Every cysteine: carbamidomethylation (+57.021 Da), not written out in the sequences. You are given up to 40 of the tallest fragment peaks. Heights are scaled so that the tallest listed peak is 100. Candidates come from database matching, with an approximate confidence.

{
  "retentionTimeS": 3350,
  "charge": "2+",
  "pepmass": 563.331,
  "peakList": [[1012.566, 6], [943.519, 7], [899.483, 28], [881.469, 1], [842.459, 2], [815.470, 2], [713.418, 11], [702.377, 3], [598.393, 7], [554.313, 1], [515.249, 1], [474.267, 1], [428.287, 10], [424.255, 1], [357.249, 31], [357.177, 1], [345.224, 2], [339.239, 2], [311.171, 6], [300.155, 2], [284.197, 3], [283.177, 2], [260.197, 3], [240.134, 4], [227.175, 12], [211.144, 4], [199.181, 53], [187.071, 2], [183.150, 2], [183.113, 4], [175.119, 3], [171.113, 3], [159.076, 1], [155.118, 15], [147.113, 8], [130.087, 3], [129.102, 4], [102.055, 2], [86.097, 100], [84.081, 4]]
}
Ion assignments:
147.113	y1
260.197	y2
357.249	y3
428.287	y4
598.393	y6
713.418	y7
842.459	y8
899.483	y9
1012.566	y10
227.175	b2
284.197	b3
129.102	y1-H2O
130.087	y1-NH3
339.239	y3-H2O
881.469	y9-H2O
199.181	a2
159.076	int GE-CO
171.113	int LG
183.150	int PL-CO
187.071	int GE
211.144	int PL
300.155	int LGE
357.177	int N(deam)GIA
84.081	imm. K-NH3
86.097	imm. L/I
102.055	imm. E
Sequences that fit: {"ILGEN(deam)GIAPLK": "very strong, 99%"}
PTMs: deamidation on N5
Formula: C51H88N12O16
Monoisotopic mass: 1124.6441 Da
Explained intensity: 85%
Cleavages seen: 9 of 10
From protein: 4-vinyl reductase 4VR domain-containing protein (MXAN_6755, Q1CXK1)
Protein positions: 46-56
Organism: Myxococcus xanthus
Precursor neutral mass: 1124.647 Da
Order not fixed by the main ion series: G6-I7

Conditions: Sample organism: Myxococcus xanthus DK 1622. Sample conditions: strain: DK1622 derivative. The protease used was trypsin. Source instrument: Q Exactive.